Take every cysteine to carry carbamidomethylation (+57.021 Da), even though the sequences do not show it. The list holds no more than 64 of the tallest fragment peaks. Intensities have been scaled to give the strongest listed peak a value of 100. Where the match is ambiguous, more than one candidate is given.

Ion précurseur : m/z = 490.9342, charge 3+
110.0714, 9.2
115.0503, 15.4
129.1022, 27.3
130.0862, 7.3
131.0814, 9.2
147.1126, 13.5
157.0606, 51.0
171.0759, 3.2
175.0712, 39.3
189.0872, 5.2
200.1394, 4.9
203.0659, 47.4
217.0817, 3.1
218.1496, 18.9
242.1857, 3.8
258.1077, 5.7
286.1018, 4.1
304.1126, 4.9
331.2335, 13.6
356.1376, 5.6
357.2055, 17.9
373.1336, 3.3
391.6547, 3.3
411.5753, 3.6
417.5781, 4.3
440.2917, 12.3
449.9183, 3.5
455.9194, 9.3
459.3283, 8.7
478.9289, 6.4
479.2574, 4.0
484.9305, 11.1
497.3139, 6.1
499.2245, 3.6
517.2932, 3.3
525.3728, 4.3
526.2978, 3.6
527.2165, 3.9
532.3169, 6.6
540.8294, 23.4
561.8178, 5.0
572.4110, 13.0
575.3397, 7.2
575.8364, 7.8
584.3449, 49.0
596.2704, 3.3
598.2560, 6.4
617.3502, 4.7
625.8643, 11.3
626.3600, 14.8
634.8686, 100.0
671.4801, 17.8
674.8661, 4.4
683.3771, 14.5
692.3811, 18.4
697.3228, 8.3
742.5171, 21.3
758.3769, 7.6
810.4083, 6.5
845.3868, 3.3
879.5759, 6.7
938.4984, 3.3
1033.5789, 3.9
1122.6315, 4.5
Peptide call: SDTSSNHAVLKLAK
Certainty: 0.99
Error: -2.1 ppm
Protein match: Complement C1q tumor necrosis factor-related protein 3 (C1QTNF3, Q9BXJ4)
Species: Homo sapiens
Neutral mass: 1469.781 Da
Order not fixed by the main ion series: none
Annotation: Imm-H at 110.0714 | y1-H2O at 129.1022 | y1-NH3 at 130.0862 | y1 at 147.1126 | int(TS-H2O) at 171.0759 | a2 at 175.0712 | int(TS) at 189.0872 | y2-H2O at 200.1394 | b2 at 203.0659 | int(DT) at 217.0817 | y2 at 218.1496 | int(LK) at 242.1857 | b3-H2O at 286.1018 | b3 at 304.1126 | y3 at 331.2335 | b7-H2O 2+ at 356.1376 | b4-H2O at 373.1336 | b8-H2O 2+ at 391.6547 | y8 2+ at 440.2917 | y4 at 459.3283 | parent-H2O 3+ at 484.9305 | y9 2+ at 497.3139 | y10-NH3 2+ at 532.3169 | y10 2+ at 540.8294 | y5 at 572.4110 | y11-H2O 2+ at 575.3397 | y11-NH3 2+ at 575.8364 | y11 2+ at 584.3449 | y12-H2O 2+ at 625.8643 | y12-NH3 2+ at 626.3600 | y12 2+ at 634.8686 | y6 at 671.4801 | y13-H2O 2+ at 683.3771 | y13 2+ at 692.3811 | y7 at 742.5171 | y8 at 879.5759

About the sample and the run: The origin of the sample is Homo sapiens. Proteins were cut into peptides with trypsin. Ion dissociation was performed by HCD.